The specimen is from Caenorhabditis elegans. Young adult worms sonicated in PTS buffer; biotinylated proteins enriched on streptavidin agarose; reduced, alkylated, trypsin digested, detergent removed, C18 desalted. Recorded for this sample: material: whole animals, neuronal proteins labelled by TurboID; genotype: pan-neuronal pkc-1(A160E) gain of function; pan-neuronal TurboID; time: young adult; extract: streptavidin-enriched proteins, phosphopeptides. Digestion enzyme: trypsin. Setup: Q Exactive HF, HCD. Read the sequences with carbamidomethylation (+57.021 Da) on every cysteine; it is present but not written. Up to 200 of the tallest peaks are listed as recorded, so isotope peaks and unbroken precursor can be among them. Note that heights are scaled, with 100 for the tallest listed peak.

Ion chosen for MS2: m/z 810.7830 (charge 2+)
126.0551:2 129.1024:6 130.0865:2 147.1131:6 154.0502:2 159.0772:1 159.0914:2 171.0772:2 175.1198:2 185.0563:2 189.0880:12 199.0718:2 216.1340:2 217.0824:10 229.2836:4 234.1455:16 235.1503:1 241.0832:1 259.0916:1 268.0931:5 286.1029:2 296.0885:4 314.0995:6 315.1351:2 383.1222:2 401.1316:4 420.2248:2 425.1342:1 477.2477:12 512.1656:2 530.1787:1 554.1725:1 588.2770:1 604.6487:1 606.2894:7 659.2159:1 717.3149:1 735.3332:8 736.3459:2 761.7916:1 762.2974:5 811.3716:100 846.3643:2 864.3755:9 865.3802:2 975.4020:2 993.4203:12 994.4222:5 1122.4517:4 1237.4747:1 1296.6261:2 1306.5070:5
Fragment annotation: 129.1024 [y1-H2O]; 130.0865 [y1-NH3]; 147.1131 [y1]; 159.0914 [imm W]; 189.0880 [a2]; 199.0718 [b2-H2O]; 216.1340 [y2-H2O]; 217.0824 [b2]; 234.1455 [y2]; 235.1503 [y2+i]; 241.0832 [EE-H2O internal]; 259.0916 [EE internal]; 286.1029 [b3-H3PO4]; 401.1316 [b4-H3PO4]; 420.2248 [y3]; 477.2477 [y4]; 530.1787 [b5-H3PO4]; 588.2770 [y5-H2O]; 606.2894 [y5]; 659.2159 [b6-H3PO4]; 717.3149 [y6-H2O]; 735.3332 [y6]; 761.7916 [precursor-H3PO4^2]; 846.3643 [y7-H2O]; 864.3755 [y7]; 865.3802 [y7+i]; 975.4020 [y8-H2O]; 993.4203 [y8]; 994.4222 [y8+i]; 1122.4517 [y9]; 1306.5070 [y11-H3PO4]
Possible sequences: {"SES[+79.9663]DEEEEEGWSK": "98%"}
Modified residues: phosphorylation on S3; Elemental formula: C62H90N15O34P; Calculated mass: 1619.5512 Da; Precursor error: +0.1 ppm; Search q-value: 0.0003; Neutral mass: 1619.551 Da; Order not shown by the fragments: S1-E2, S3-D4